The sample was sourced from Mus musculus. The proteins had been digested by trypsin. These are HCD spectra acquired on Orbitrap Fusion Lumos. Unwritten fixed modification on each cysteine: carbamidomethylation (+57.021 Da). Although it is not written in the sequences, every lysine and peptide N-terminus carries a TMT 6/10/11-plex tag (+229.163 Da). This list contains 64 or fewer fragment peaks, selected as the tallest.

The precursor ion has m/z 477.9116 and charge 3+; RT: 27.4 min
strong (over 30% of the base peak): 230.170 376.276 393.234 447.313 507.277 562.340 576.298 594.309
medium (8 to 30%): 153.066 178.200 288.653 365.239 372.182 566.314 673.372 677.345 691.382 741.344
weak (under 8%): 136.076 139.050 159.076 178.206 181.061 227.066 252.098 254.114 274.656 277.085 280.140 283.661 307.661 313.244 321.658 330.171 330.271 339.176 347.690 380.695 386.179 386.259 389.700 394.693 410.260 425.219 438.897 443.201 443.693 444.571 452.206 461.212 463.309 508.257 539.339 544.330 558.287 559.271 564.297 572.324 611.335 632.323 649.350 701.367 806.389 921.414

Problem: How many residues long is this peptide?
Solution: 8 residues.

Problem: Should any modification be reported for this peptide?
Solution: Yes, it has oxidation on M4.

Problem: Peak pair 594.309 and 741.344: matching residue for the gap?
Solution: The gap comes to 147.035. The residue that fits is methionine (M) with oxidation, residue mass 147.035.

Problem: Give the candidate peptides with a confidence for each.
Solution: YNSM[+15.9949]EDAK
How sure: very strong

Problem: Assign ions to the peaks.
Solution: y(1) = 376.276; y(2) = 447.313; y(3) = 562.340; y(4) = 691.382; b(1) = 393.234; b(2) = 507.277; b(3) = 594.309; b(4) = 741.344; y(3)-H2O = 544.330; y(4)-H2O = 673.372; b(3)-H2O = 576.298; b(4)-CH4SO = 677.345; b(5)-CH4SO = 806.389; b(6)-CH4SO = 921.414; a(1) = 365.239; a(3) = 566.314; M[+15.9949]E internal = 277.085; immonium Y = 136.076; cleaved tag = 230.170

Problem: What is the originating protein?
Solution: Thioredoxin domain-containing protein 5 (Txndc5, Q91W90), residues 92 to 99.

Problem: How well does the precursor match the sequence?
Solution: +0.9 ppm, based on a calculated m/z of 477.9112.